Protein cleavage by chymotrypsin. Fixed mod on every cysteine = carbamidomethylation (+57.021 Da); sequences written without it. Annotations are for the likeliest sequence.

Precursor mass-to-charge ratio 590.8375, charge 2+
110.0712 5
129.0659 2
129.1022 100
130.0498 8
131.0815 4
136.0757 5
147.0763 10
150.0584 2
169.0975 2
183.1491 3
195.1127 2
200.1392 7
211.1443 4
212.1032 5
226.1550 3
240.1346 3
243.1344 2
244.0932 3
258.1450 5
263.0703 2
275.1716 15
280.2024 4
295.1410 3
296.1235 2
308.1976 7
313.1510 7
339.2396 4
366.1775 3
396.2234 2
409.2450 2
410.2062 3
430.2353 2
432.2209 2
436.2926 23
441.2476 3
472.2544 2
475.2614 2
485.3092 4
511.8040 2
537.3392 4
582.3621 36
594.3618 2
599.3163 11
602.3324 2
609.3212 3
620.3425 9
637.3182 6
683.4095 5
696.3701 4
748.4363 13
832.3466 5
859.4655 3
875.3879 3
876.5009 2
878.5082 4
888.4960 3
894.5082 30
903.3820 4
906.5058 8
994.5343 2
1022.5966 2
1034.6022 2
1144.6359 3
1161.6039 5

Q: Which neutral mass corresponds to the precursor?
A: With 1.00728 as the proton mass, (m/z − 1.00728) × 2 = 1179.660 Da.

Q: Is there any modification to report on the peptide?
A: Modifications to report: none.

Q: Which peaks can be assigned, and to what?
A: 129.0659 = y1-H2O, 130.0498 = y1-NH3, 131.0815 = a2, 147.0763 = y1, 258.1450 = y2-NH3, 275.1716 = y2, 295.1410 = internal PNT-H2O, 308.1976 = internal PPI, 313.1510 = internal PNT, 339.2396 = internal PIK, 409.2450 = internal TPPI, 410.2062 = internal PNTP, 436.2926 = internal PPIK, 441.2476 = internal KPNT, 485.3092 = y4, 511.8040 = y9^2+, 582.3621 = y5, 599.3163 = b6, 620.3425 = internal PNTPPI, 683.4095 = y6, 696.3701 = b7, 876.5009 = y8-H2O, 878.5082 = a9, 888.4960 = b9-H2O, 894.5082 = y8, 906.5058 = b9, 1022.5966 = y9, 1034.6022 = b10

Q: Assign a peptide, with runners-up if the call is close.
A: SAKPNTPPIKQ, probability 99%

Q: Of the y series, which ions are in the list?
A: y1, y2, y4, y5, y6, y8 and y9.

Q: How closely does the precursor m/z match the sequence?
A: Error in ppm: -0.6 (calculated m/z 590.8379).